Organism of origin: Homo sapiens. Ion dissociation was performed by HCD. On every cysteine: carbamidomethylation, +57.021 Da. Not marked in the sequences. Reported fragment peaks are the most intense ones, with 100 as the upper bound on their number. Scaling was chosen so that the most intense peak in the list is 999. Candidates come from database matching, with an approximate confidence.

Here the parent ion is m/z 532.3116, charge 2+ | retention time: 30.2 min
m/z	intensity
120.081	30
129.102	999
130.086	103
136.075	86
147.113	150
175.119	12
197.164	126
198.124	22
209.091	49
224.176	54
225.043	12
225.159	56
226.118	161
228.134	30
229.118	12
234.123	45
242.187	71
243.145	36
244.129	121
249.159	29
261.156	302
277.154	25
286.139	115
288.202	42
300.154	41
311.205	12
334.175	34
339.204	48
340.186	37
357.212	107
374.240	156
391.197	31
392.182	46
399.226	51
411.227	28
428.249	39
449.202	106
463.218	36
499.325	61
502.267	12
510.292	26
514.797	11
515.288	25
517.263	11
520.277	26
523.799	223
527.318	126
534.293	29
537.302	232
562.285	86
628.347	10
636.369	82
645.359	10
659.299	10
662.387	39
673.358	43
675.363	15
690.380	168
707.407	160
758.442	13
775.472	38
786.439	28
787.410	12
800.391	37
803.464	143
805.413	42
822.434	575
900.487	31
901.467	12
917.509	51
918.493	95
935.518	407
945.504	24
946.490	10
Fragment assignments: 147.113 = y1, 261.156 = y2, 374.240 = y3, 537.302 = y4, 636.369 = y5, 707.407 = y6, 822.434 = y7, 935.518 = y8, 242.187 = b2, 357.212 = b3, 428.249 = b4, 527.318 = b5, 690.380 = b6, 803.464 = b7, 917.509 = b8, 129.102 = y1-H2O, 130.086 = y1-NH3, 243.145 = y2-H2O, 244.129 = y2-NH3, 520.277 = y4-NH3, 805.413 = y7-NH3, 918.493 = y8-NH3, 224.176 = b2-H2O, 225.159 = b2-NH3, 339.204 = b3-H2O, 340.186 = b3-NH3, 411.227 = b4-NH3, 510.292 = b5-NH3, 673.358 = b6-NH3, 786.439 = b7-NH3, 900.487 = b8-NH3, 499.325 = a5, 662.387 = a6, 775.472 = a7, 523.799 = precursor-NH3(2+), 228.134 = internal-LN, 229.118 = internal-LD, 249.159 = internal-YL-CO, 277.154 = internal-YL, 286.139 = internal-DAV, 300.154 = internal-LDA, 334.175 = internal-AVY, 391.197 = internal-YLN, 399.226 = internal-LDAV, 449.202 = internal-DAVY, 136.075 = Y immonium
Peptide: KLDAVYLNK (confident, 99%)
Modified residues: none
Formula: C49H82N12O14
Monoisotopic mass: 1062.6073 Da
Precursor error: +1.2 ppm
Bonds covered: 8 of 8
Protein: Thyrotropin receptor (TSHR, P16473)
Taxon: Homo sapiens
Order taken from the database: none